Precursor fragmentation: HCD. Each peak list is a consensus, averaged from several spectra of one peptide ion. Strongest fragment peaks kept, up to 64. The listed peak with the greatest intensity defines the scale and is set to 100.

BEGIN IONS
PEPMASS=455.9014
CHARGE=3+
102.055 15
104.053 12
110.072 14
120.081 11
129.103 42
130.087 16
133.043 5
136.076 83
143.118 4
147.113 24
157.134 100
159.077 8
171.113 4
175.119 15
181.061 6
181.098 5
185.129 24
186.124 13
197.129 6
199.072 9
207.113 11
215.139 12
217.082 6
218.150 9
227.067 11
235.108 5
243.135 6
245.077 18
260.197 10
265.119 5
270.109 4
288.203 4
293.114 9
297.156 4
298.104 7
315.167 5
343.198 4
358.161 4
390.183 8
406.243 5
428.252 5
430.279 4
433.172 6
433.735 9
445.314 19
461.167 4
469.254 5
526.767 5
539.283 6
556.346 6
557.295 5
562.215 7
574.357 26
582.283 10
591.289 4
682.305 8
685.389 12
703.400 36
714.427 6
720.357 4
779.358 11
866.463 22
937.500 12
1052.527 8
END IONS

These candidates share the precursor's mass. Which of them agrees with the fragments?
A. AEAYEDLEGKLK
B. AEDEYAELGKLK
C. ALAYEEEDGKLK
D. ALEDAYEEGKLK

D, peptide ALEDAYEEGKLK. Matches (b and y ions) = 4 for A, 3 for B, 5 for C and 13 for D.

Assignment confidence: confident
Labelled peaks: y1 (147.11), y2 (260.20), y4 (445.31), y5 (574.36), y6 (703.40), y7 (866.46), y7(2+) (433.74), y8 (937.50), y8(2+) (469.25), y9 (1052.53), y9(2+) (526.77), y10(2+) (591.29), b2 (185.13), y1-18 (129.10), y1-17 (130.09), y5-18 (556.35), y6-18 (685.39), y6-18(2+) (343.20), y10-18(2+) (582.28), a2 (157.13), internal GK (186.12), internal AY-28 (207.11), internal LE-28 (215.14), internal ED-28 (217.08), internal ED-18 (227.07), internal AY (235.11), internal LE (243.14), internal ED (245.08), internal YE-28 (265.12), internal YE (293.11), internal EGK-18 (297.16), internal EGK (315.17), internal LED (358.16), internal EGKL (428.25), imm E (102.06), imm Y (136.08)